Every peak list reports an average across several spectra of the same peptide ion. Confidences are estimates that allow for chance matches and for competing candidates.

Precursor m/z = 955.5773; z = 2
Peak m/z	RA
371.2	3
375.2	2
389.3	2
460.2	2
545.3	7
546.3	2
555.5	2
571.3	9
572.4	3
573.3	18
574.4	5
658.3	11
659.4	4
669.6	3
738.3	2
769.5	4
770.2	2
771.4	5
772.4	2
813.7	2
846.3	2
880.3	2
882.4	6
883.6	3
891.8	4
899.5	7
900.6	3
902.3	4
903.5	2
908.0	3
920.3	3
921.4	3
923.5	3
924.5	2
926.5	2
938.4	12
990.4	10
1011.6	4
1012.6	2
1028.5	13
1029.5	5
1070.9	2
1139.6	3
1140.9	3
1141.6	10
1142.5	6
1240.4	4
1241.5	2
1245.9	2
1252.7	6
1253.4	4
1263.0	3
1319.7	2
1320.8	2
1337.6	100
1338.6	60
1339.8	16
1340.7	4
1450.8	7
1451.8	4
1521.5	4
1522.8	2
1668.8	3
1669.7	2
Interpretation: KIFALPVIEQISPVLSR
Conf.: 99%
Mods: none
Chemical formula: C90H152N22O23
Calculated mass: 1909.1401 Da
Matched intensity: 73%
Backbone bonds with an ion: 11 of 16
Fragment matches: 371.2: b3-H2O, 375.2: y3, 389.3: b3, 460.2: b4, 545.3: a5, 571.3: y5, 572.4: y5 13C, 573.3: b5, 574.4: b5 13C, 658.3: y6, 659.4: y6 13C, 769.5: b7, 771.4: y7, 772.4: y7 13C, 899.5: y8, 900.6: y8 13C, 1011.6: b9, 1012.6: b9 13C, 1028.5: y9, 1029.5: y9 13C, 1139.6: b10, 1141.6: y10, 1142.5: y10 13C, 1252.7: b11, 1319.7: y12-H2O, 1320.8: y12-H2O 13C, 1337.6: y12, 1338.6: y12 13C, 1450.8: y13, 1451.8: y13 13C, 1668.8: y15, 1669.7: y15 13C

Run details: Biological source: Escherichia coli. Fragmentation was done with CID. The fragment scans are low resolution (about ±0.5 m/z).